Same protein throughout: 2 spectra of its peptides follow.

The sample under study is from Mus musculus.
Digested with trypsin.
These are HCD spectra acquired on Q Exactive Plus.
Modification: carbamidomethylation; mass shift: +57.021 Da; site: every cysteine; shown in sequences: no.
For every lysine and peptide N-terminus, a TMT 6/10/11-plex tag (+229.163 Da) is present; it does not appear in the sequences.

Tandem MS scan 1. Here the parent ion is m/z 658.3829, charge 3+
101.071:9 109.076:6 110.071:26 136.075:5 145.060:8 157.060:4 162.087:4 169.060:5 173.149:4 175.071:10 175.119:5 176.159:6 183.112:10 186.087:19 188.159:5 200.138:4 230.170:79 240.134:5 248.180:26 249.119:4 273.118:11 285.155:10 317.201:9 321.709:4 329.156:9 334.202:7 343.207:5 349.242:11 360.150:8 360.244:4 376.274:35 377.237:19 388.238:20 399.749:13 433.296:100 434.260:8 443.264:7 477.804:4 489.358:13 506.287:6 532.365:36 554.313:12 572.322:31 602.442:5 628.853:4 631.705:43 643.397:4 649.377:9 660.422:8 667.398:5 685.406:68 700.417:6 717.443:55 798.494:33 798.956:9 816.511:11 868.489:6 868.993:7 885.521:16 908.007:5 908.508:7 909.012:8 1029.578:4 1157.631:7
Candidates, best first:
1. SAPSILSSGQVGQVGK | 99%
Fragment annotation: 433.296 y2 | 230.170 intact tag | 685.406 b5 | 717.443 y5 | 532.365 y3 | 376.274 y1 | 798.494 b6 | 572.322 b4 | 388.238 b2 | 186.087 GQ internal | 885.521 b7 | 554.313 b4-H2O | 273.118 SGQ internal | 816.511 y6 | 175.071 SS internal | 285.155 GQV internal | 101.071 immonium Q | 317.201 b1 | 660.422 y4 | 360.150 SSGQ internal | 145.060 SG internal | 1157.631 b10 | 700.417 y5-NH3 | 667.398 b5-H2O | 643.397 y4-NH3 | 1029.578 b9 | 360.244 a2 | 157.060 SS-H2O internal

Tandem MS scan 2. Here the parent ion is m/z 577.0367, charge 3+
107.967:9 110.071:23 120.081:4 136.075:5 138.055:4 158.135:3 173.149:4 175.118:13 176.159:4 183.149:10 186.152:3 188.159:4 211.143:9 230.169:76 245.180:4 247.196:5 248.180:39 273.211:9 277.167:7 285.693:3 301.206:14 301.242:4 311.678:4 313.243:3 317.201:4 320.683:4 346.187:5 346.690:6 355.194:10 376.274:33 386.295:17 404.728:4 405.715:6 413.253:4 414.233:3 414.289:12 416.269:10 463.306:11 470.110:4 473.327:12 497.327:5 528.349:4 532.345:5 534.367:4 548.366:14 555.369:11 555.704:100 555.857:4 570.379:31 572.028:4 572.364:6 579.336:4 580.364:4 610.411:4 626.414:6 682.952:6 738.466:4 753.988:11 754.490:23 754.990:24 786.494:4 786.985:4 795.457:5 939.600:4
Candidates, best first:
1. AIM[+15.9949]LGAKPPK | 99%
Fragment annotation: 555.704 p-CH4SO^3 | 230.169 intact tag | 376.274 y1 | 570.379 y3 | 386.295 a2 | 301.206 b1 | 414.289 b2 | 473.327 y2 | 273.211 a1 | 497.327 b3-CH4SO | 580.364 b7^2 | 528.349 y6^2 | 738.466 b6-CH4SO | 610.411 b4-CH4SO | 285.693 y3^2

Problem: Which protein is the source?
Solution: 40S small subunit processome assembly factor 1 (Fsaf1, Q8CIL4).

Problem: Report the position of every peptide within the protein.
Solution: AIMLGAKPPK (183-192), SAPSILSSGQVGQVGK (243-258).

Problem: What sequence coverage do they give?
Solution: 26 out of 281 residues (9%).